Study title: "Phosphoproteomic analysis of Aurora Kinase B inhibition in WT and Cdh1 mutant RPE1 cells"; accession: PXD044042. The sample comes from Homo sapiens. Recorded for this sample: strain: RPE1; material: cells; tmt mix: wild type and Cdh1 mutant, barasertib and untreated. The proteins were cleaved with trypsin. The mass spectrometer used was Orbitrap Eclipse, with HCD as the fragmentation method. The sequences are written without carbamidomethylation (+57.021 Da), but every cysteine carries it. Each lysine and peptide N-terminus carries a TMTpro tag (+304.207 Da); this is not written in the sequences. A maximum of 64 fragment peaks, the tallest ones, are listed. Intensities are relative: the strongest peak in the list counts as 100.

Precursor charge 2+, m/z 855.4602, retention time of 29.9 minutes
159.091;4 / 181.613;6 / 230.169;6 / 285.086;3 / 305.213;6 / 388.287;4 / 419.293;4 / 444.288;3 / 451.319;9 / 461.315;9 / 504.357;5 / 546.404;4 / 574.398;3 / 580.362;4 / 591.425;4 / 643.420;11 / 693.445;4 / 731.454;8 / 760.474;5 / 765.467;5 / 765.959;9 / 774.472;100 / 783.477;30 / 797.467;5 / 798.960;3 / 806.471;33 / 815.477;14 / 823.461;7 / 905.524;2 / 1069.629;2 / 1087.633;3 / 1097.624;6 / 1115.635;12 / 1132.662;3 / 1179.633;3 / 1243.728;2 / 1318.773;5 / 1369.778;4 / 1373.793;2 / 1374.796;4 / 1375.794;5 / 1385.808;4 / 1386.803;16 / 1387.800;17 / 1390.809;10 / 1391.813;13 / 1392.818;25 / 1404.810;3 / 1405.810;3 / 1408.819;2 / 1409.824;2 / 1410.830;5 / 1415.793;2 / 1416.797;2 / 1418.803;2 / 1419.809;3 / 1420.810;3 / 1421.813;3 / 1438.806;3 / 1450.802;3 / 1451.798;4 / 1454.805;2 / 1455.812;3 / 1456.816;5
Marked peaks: 451.319 [y1] | 580.362 [y2] | 693.445 [y3] | 461.315 [b1] | 574.398 [b2] | 905.524 [y5-CH4SO] | 643.420 [b3-H3PO4] | 546.404 [a2] | 806.471 [precursor-H3PO4^2] | 823.461 [precursor-CH4SO^2] | 305.213 [cleaved tag]
Matches:
  RLS(ph)M(ox)EIEK | 99%
PTMs: phosphorylation on S3 and oxidation on M4
Calculated monoisotopic mass: 1708.9080 Da
Error: -1.3 ppm
Share of listed intensity explained: 18%
Order not fixed by the main ion series: S3-E5